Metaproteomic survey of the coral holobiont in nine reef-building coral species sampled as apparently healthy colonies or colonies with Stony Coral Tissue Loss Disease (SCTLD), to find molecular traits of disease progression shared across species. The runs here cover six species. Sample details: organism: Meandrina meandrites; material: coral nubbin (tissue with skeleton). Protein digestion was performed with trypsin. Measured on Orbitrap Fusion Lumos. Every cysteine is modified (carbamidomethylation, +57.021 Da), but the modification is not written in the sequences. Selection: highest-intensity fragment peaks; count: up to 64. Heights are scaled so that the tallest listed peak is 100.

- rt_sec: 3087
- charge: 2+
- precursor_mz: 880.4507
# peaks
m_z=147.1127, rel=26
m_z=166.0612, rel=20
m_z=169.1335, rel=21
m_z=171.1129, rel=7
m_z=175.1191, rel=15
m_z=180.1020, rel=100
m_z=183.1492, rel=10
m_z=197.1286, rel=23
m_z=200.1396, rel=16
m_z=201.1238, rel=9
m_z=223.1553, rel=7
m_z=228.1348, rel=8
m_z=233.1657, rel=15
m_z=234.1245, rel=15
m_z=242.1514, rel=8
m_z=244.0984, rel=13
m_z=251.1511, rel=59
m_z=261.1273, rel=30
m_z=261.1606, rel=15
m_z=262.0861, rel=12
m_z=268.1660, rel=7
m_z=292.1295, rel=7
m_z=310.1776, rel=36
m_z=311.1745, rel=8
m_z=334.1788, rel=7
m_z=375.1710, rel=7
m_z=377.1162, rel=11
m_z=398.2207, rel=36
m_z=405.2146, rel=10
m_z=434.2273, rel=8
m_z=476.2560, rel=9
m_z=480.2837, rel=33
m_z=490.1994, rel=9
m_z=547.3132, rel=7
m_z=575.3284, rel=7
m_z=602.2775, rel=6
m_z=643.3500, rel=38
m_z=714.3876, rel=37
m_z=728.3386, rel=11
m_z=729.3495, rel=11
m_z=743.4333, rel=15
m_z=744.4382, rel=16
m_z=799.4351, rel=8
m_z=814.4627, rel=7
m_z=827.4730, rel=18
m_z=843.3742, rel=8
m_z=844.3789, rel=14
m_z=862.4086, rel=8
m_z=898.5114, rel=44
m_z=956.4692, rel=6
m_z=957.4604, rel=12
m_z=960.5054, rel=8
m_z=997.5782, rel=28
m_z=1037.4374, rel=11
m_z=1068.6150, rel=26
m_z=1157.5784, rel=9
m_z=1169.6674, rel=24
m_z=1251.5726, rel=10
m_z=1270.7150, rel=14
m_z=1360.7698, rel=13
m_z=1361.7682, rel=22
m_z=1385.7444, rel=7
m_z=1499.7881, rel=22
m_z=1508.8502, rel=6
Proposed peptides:
* LM[Oxidation]NDTTAVALAYGIYK | 0.99
Formula: C79H126N18O25S; Calculated monoisotopic mass: 1758.8862 Da; Error: +0.4 ppm; Explained intensity: 44%; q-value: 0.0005
Peak annotations:
m/z 147.1127: y1
m/z 197.1286: b2-CH4SO
m/z 242.1514: int(AVA)
m/z 261.1273: b2
m/z 292.1295: int(AYG)
m/z 310.1776: y2
m/z 311.1745: b3-CH4SO
m/z 334.1788: int(YGI)
m/z 375.1710: b3
m/z 377.1162: int(M[Oxidation]ND)
m/z 405.2146: int(LAYG)
m/z 480.2837: y4
m/z 490.1994: b4
m/z 643.3500: y5
m/z 714.3876: y6
m/z 827.4730: y7
m/z 862.4086: b8
m/z 898.5114: y8
m/z 997.5782: y9
m/z 1068.6150: y10
m/z 1169.6674: y11
m/z 1270.7150: y12
m/z 1385.7444: y13
m/z 1499.7881: y14